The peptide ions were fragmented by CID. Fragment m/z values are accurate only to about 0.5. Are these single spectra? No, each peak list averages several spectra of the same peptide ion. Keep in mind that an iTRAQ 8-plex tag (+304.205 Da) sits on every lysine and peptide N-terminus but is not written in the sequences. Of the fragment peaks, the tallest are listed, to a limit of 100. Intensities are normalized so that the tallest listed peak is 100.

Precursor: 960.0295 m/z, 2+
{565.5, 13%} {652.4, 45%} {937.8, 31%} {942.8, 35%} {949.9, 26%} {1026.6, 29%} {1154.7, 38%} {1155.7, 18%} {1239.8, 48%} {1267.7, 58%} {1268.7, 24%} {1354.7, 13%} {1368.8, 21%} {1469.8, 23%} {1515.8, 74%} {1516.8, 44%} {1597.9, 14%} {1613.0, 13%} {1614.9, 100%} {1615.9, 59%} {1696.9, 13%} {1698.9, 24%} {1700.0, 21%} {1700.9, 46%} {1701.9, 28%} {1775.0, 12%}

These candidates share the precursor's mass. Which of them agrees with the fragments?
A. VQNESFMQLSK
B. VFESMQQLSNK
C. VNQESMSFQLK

B (VFESMQQLSNK).

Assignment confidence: very high, 99%
Ion assignments:
* 565.5 = y_2
* 1239.8 = y_8
* 1368.8 = y_9
* 1515.8 = y_10
* 1026.6 = b_6
* 1154.7 = b_7
* 1267.7 = b_8
* 1354.7 = b_9
* 652.4 = y_3 or a_3
* 1155.7 = b_7 iso1
* 1268.7 = b_8 iso1
* 1516.8 = y_10 iso1